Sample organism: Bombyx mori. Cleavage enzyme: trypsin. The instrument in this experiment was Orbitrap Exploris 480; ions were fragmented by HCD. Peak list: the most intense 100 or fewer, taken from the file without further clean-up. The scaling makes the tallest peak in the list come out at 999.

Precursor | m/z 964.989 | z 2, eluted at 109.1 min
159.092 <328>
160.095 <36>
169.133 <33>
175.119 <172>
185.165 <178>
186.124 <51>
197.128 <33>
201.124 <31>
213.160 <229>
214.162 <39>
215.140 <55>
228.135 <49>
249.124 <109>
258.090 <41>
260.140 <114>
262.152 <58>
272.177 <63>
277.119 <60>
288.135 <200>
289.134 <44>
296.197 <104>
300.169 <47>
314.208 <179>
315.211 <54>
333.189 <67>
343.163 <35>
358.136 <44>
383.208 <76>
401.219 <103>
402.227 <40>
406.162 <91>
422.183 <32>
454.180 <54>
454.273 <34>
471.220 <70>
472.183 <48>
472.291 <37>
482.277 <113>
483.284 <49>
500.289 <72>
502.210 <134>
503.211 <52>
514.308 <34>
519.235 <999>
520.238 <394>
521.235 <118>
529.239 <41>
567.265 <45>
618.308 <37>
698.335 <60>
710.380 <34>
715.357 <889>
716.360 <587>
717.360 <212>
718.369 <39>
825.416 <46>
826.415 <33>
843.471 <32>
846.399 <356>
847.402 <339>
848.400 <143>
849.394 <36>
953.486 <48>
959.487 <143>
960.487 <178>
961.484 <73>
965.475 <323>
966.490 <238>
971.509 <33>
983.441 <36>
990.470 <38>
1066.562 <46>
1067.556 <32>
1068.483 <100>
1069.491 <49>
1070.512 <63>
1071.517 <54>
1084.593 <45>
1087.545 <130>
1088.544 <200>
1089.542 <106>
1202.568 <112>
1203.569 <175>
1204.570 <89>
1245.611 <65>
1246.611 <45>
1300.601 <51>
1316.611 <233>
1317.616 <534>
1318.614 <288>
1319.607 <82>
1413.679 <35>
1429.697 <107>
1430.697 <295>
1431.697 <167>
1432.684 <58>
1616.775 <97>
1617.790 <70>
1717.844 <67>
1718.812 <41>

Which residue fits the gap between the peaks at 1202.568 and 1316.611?
The residue mass of asparagine (N) is 114.043, which matches the gap of 114.043.

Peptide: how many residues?
16 residues long.

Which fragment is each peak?
159.092 immonium W, 160.095 immonium W M+1, 169.133 internal PV-CO, 175.119 y1, 185.165 a2, 197.128 internal PV, 213.160 b2, 214.162 b2 M+1, 215.140 internal LT, 228.135 internal LN, 258.090 internal PC(cam), 260.140 internal TW-CO, 262.152 y2, 272.177 internal WL-CO, 288.135 internal TW, 296.197 b3-H2O, 300.169 internal WL, 314.208 b3, 315.211 b3 M+1, 343.163 internal LND, 358.136 internal NDQ, 383.208 internal LTW-H2O, 401.219 internal LTW, 422.183 y3, 471.220 internal LNDQ, 472.291 a4, 482.277 b4-H2O, 483.284 b4-H2O M+1, 500.289 b4, 502.210 y4-NH3, 503.211 y4-NH3 M+1, 519.235 y4, 520.238 y4 M+1, 529.239 internal WLND, 618.308 y5, 698.335 y6-NH3, 715.357 y6, 716.360 y6 M+1, 717.360 y6 M+2, 718.369 y6 M+3, 825.416 b7-NH3, 826.415 b7-NH3 M+1, 846.399 y7, 847.402 y7 M+1, 848.400 y7 M+2, 959.487 y8, 1066.562 b9-NH3, 1070.512 y9-NH3, 1071.517 y9-NH3 M+1, 1087.545 y9, 1202.568 y10, 1316.611 y11, 1429.697 y12

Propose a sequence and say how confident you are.
VLTWLNDQLMPVPC(cam)SR
Confidence in the match: 99%

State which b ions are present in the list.
b2, b3 and b4.